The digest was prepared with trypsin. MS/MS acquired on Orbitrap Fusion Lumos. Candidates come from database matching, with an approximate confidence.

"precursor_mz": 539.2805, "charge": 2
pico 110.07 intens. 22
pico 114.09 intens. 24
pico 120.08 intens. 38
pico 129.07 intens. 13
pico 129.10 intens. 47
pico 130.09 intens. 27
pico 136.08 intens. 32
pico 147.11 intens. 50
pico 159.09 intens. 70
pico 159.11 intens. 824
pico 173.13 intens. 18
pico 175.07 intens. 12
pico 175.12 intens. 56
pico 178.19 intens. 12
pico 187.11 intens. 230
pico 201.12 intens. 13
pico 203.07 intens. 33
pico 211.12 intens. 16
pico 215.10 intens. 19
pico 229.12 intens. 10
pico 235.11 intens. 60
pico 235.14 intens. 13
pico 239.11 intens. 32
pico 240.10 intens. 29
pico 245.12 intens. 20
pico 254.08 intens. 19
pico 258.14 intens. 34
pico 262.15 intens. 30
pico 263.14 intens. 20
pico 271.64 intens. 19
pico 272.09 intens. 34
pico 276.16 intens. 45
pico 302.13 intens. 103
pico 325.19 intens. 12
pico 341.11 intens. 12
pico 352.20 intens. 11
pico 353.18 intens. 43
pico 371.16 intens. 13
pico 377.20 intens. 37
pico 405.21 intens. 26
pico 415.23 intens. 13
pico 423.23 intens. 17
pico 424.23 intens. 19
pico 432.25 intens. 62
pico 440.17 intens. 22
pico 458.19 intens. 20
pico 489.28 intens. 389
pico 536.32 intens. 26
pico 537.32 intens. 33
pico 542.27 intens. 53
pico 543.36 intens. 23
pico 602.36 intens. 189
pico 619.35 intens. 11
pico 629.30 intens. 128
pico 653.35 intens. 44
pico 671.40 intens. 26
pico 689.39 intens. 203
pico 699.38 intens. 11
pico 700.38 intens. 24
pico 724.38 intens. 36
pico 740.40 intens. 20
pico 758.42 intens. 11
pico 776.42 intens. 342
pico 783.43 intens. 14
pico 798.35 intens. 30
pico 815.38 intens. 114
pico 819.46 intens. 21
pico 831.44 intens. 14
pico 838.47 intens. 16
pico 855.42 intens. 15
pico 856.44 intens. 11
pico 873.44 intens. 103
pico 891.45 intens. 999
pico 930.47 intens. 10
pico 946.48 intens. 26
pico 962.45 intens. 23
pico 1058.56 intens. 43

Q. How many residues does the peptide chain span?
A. The peptide has 11 residues.

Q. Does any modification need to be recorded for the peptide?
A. No, none to report.

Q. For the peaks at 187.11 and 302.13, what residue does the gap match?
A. The interval measures 115.02 and matches aspartate (D), residue mass 115.03.

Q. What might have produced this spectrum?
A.
  SVDSSLGGLSR - 99%

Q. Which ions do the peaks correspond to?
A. a2+ = 159.11 | int SL-CO = 173.13 | int SS = 175.07 | y1+ = 175.12 | b2+ = 187.11 | int SL = 201.12 | int DS = 203.07 | int VD = 215.10 | y2-NH3+ = 245.12 | int SLG = 258.14 | y2+ = 262.15 | b3+ = 302.13 | b4-H2O+ = 371.16 | y4-NH3+ = 415.23 | y4+ = 432.25 | b5-H2O+ = 458.19 | y5+ = 489.28 | y6+ = 602.36 | y7+ = 689.39 | y8-H2O+ = 758.42 | y8+ = 776.42 | y9-H2O+ = 873.44 | y9+ = 891.45

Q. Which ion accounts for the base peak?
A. m/z 891.45 is y9+: the last 9 residues (DSSLGGLSR), charge 1+.

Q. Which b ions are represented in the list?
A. b2 and b3.